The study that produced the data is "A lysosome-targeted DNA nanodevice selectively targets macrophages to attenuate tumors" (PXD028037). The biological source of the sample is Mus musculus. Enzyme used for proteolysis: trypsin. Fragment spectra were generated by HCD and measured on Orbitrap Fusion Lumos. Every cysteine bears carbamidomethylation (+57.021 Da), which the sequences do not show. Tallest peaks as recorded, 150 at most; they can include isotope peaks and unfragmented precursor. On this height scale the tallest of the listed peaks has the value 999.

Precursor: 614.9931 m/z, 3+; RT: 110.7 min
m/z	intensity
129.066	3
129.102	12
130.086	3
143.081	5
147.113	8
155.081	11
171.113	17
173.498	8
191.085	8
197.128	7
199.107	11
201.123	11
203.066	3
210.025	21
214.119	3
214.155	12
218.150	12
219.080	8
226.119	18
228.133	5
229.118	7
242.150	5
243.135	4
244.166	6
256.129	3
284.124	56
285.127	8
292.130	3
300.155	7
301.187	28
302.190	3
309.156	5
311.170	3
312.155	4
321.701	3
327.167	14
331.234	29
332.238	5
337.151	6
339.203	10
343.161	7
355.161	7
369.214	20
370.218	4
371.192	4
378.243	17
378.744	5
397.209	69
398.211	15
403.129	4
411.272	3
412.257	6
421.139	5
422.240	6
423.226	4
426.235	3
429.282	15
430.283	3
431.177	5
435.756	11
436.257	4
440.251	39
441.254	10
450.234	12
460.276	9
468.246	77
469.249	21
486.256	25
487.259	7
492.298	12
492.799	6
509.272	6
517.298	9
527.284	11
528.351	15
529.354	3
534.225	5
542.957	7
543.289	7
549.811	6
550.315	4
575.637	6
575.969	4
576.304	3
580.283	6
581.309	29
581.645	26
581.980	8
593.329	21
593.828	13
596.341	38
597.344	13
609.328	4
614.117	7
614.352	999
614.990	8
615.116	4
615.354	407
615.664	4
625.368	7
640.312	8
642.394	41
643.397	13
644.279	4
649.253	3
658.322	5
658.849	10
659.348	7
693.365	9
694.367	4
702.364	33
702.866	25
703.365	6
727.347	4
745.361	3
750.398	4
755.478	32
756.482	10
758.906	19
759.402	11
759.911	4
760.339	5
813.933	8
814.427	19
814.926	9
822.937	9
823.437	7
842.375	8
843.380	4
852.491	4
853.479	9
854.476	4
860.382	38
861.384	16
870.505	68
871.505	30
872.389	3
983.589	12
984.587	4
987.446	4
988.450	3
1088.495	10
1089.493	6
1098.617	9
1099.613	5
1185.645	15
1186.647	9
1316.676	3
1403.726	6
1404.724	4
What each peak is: 147.113 is y1 +K | 244.166 is y2 +P | 301.187 is y3 +G | 429.282 is y4 +K | 528.351 is y5 +V | 642.394 is y6 +N | 321.701 is y6^2 | 755.478 is y7 +L | 378.243 is y7^2 | 870.505 is y8 +D | 435.756 is y8^2 | 983.589 is y9 +I | 492.298 is y9^2 | 1098.617 is y10 +D | 549.811 is y10^2 | 1185.645 is y11 +S | 593.329 is y11^2 | 658.849 is y12^2 +M | 1403.726 is y13 +S | 702.364 is y13^2 | 758.906 is y14^2 +I | 822.937 is y15^2 +Q | 581.309 is y16^3 +P | 199.107 is b2 +TP | 327.167 is b3 +Q | 440.251 is b4 +I | 527.284 is b5 +S | 658.322 is b6 +M | 745.361 is b7 +S | 860.382 is b8 +D | 1088.495 is b10 +ID | 129.102 is y1-H2O | 130.086 is y1-NH3 | 411.272 is y4-H2O | 412.257 is y4-NH3 | 625.368 is y6-NH3 | 852.491 is y8-H2O | 853.479 is y8-NH3 | 693.365 is y13-H2O^2 | 750.398 is y14-NH3^2 | 813.933 is y15-H2O^2 | 814.427 is y15-NH3^2 | 309.156 is b3-H2O | 422.240 is b4-H2O | 423.226 is b4-NH3 | 509.272 is b5-H2O | 640.312 is b6-H2O | 727.347 is b7-H2O | 842.375 is b8-H2O | 171.113 is a2 | 614.990 is precursor^3 | 155.081 is internal GP | 191.085 is internal SM-CO | 201.123 is internal IS | 203.066 is internal SD | 214.119 is internal NV | 214.155 is internal QI-CO | 219.080 is internal SM | 226.119 is internal PQ | 228.133 is internal LN | 229.118 is internal DI | 242.150 is internal QI | 339.203 is internal PQI | 343.161 is internal DLN | 421.139 is internal SMSD | 426.235 is internal PQIS | 431.177 is internal SDID | 302.190 is y3 isotope | 378.744 is y7^2 isotope | 430.283 is y4 isotope | 436.257 is y8^2 isotope | 441.254 is b4 isotope | 492.799 is y9^2 isotope | 529.354 is y5 isotope | 550.315 is y10^2 isotope | 581.645 is y16^3 isotope | 581.980 is y16^3 2nd isotope | 593.828 is y11^2 isotope | 643.397 is y6 isotope | 659.348 is y12^2 isotope | 702.866 is y13^2 isotope | 703.365 is y13^2 2nd isotope | 756.482 is y7 isotope | 759.402 is y14^2 isotope | 759.911 is y14^2 2nd isotope | 814.926 is y15-NH3^2 isotope | 823.437 is y15^2 isotope | 843.380 is b8-H2O isotope | 854.476 is y8-NH3 isotope | 861.384 is b8 isotope | 871.505 is y8 isotope | 984.587 is y9 isotope | 1089.493 is b10 isotope | 1099.613 is y10 isotope | 1186.647 is y11 isotope | 1404.724 is y13 isotope
Candidates:
1) TPQISMSDIDLNVKGPK - 98%
Monoisotopic mass: 1841.9557 Da
Backbone bonds with an ion: 16 of 16
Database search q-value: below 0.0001
Source protein: AHNAK nucleoprotein (Ahnak, E9Q616)
Location: 4294-4310
Organism: Mus musculus
Measured neutral mass: 1841.957 Da